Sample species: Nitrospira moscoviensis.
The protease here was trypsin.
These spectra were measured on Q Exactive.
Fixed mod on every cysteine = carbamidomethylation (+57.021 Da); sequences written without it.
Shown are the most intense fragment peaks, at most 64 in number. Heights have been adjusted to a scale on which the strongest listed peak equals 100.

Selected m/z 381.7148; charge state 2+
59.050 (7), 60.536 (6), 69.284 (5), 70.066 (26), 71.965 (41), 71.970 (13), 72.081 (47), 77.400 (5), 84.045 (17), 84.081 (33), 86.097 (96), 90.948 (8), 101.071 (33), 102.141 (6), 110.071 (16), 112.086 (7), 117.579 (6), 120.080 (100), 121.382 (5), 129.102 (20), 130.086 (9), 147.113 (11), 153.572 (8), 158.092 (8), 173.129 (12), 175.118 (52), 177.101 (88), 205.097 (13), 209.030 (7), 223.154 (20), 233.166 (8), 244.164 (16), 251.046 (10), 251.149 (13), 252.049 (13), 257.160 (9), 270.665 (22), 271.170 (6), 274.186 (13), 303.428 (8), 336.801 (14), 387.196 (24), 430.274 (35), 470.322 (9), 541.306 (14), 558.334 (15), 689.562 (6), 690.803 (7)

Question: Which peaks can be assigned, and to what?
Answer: 175.118 is y1+ | 274.186 is y2+ | 430.274 is y4+ | 558.334 is y5+ | 205.097 is b2+ | 158.092 is y1-NH3+ | 257.160 is y2-NH3+ | 541.306 is y5-NH3+ | 177.101 is a2+ | 72.081 is imm. V | 84.045 is imm. Q-NH3 | 101.071 is imm. Q | 112.086 is imm. R-NH3 | 120.080 is imm. F

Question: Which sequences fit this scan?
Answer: GFQGVVR
Chance of being right: 0.95
Close rivals: none